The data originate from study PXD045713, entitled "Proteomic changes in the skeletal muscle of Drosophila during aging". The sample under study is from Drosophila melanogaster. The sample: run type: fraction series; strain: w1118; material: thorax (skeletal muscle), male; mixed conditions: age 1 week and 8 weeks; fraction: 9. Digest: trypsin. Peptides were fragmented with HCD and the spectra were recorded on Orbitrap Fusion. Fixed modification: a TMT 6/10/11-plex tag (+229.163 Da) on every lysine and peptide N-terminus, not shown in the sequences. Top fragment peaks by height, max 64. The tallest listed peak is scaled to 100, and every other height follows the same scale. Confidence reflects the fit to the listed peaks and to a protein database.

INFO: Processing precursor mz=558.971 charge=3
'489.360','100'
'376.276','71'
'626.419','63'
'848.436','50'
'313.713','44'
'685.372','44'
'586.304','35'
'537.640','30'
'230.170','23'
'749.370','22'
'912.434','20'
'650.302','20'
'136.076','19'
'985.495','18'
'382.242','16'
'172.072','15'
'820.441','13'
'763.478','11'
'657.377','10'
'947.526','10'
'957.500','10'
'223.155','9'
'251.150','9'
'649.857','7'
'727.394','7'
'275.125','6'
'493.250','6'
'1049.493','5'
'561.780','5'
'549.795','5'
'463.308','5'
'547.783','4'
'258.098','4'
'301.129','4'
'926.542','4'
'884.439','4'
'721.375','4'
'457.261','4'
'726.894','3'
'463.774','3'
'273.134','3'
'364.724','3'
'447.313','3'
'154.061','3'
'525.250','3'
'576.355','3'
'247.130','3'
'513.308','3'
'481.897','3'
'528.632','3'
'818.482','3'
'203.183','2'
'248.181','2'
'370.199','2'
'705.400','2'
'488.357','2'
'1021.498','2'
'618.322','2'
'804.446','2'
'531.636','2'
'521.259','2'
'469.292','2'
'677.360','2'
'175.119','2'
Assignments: y2 = 489.360 | y1 = 376.276 | y3 = 626.419 | b6-64 = 848.436 | y3(2+) = 313.713 | b5-64 = 685.372 | b4-64 = 586.304 | parent-64(3+) = 537.640 | intact tag = 230.170 | b5 = 749.370 | b6 = 912.434 | b4 = 650.302 | Imm-Y = 136.076 | b7-64 = 985.495 | y4(2+) = 382.242 | y4 = 763.478 | int(HL-28) = 223.155 | int(HL) = 251.150 | y9(2+) = 649.857 | int(HH) = 275.125 | b7 = 1049.493 | int(YH) = 301.129 | y5 = 926.542 | a6 = 884.439 | a5 = 721.375 | b3-64 = 457.261 | y5(2+) = 463.774 | int(YH-28) = 273.134 | b7(2+) = 525.250 | int(HH-28) = 247.130 | y6(2+) = 513.308 | a7 = 1021.498 | b3 = 521.259
Hits:
  M[Oxidation]GSEVYHHLK (0.99)
Mods: oxidation on M1
Formula: C69[13C]8H121N17[15N]2O20S
Matched intensity: 83%
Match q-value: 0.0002
Observed mass: 1673.891 Da